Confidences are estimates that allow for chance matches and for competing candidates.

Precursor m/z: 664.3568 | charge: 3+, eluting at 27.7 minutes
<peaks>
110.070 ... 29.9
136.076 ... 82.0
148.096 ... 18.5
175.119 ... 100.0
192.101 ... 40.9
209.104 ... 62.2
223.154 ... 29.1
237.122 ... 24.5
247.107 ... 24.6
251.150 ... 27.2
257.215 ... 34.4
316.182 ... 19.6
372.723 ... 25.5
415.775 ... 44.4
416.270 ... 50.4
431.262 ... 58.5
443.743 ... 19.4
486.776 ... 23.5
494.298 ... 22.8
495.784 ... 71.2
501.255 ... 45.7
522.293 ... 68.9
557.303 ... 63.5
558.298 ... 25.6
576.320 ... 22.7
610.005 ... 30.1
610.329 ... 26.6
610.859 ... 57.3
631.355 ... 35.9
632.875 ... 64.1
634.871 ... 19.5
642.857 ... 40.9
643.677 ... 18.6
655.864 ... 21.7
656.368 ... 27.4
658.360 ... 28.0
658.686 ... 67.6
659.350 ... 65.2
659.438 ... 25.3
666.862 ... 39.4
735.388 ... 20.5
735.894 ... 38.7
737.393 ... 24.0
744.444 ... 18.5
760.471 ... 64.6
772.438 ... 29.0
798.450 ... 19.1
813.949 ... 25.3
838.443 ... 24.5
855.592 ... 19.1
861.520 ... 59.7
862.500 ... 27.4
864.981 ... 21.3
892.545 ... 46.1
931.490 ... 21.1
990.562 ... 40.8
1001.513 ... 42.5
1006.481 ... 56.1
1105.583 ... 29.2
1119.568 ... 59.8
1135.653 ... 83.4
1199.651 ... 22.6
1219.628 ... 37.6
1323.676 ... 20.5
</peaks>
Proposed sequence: YTTK[+28.0313]HLNDETTSK[+28.0313]QIR (good)
Mods: dimethylation on K4 and dimethylation on K13 | Chemical formula: C86H143N25O29 | Calculated monoisotopic mass: 1990.0484 Da | Matched intensity: 51% | Source protein: CYFIP-related Rac1 interactor B (Cyrib, Q921M7) | Protein's organism: Mus musculus | Neutral mass: 1990.049 Da | Stretches of unproven order: T3-K4, T11-I15
Peak annotations:
  110.070 H immonium
  136.076 Y immonium
  175.119 y1+
  223.154 internal-HL-CO
  237.122 a2+
  247.107 b2-H2O+
  251.150 internal-HL
  431.262 y7++
  443.743 b7++
  486.776 y8-H2O++
  494.298 a4+
  495.784 y8++
  501.255 b8++
  522.293 b4+
  576.320 y14+++
  610.005 y15+++
  631.355 a5+
  658.360 precursor-H2O+++
  658.686 precursor-NH3+++
  659.350 b5+
  666.862 y11++
  735.388 y12++
  744.444 a6+
  760.471 y6+
  772.438 b6+
  861.520 y7+
  990.562 y8+
  1001.513 b8+
  1105.583 y9+
  1219.628 y10+

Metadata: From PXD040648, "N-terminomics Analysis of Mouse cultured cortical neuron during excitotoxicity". Organism(s): Mus musculus. Recorded for this sample: strain: C57BL/6; material: primary cortical neurons (embryonic, 7 days in vitro); medium: neurobasal medium with B27; extract: N-terminal peptide enrichment (TAILS); fraction: fraction 2. Peptides were produced with trypsin as the protease. Spectra from LTQ Orbitrap, fragmentation method HCD.